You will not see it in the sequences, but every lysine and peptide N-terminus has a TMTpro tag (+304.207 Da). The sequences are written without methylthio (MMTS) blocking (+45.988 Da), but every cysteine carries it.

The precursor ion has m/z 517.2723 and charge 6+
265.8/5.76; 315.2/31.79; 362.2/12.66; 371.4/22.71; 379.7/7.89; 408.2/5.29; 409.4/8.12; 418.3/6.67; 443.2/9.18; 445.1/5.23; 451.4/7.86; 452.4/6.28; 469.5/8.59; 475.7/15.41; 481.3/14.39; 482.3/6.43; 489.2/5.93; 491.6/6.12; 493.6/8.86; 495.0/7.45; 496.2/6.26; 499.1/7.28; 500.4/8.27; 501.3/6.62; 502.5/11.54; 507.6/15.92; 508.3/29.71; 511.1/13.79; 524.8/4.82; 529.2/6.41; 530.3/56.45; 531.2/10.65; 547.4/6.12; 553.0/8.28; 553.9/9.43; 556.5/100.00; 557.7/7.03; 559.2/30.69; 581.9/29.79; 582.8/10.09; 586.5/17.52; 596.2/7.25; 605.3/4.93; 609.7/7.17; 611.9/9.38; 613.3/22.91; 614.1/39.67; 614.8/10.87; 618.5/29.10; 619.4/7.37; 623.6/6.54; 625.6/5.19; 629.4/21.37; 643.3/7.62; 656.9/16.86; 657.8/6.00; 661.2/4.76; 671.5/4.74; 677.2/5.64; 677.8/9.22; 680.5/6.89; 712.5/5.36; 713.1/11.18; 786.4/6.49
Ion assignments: 451.4 is y1 +K; 556.5 is y7²⁺; 656.9 is y9²⁺ +SN; 559.2 is y12³⁺ +FSQ; 362.2 is b1 +G; 530.3 is b3 +PA; 629.4 is b4 +V; 315.2 is b4²⁺; 611.9 is b10²⁺; 713.1 is b12²⁺ +MA; 786.4 is b13²⁺ +F; 531.2 is b3 iso1
Peptide: GPAVEGGHVNMAFSQSNPPSELHK - very high, 99%
Chemical formula: C123[13C]14H214N34[15N]4O41S | Theoretical neutral mass: 3097.5900 Da | Mass error: +0.0 ppm | Intensity explained: 37% | Bond coverage: 9 of 23 | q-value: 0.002 | Protein match: ALK tyrosine kinase receptor (ALK, Q9UM73) | Protein positions: 1468-1491 | Organism: Homo sapiens | Neutral mass: 3097.590 Da | Residues whose order the peaks leave open: P2-A3, E5-N10, M11-A12, S14-Q15, S16-N17, P18-H23

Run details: Taxon: Homo sapiens. The sample: strain: neuroblastoma cell line expressing inducible ALK-BirA*; material: cells; extract: streptavidin pull-down of biotinylated proteins. Peptides were produced with trypsin as the protease. Instrument and fragmentation method: Orbitrap Fusion Lumos, CID. MS2 resolution: low (0.5 m/z tolerance).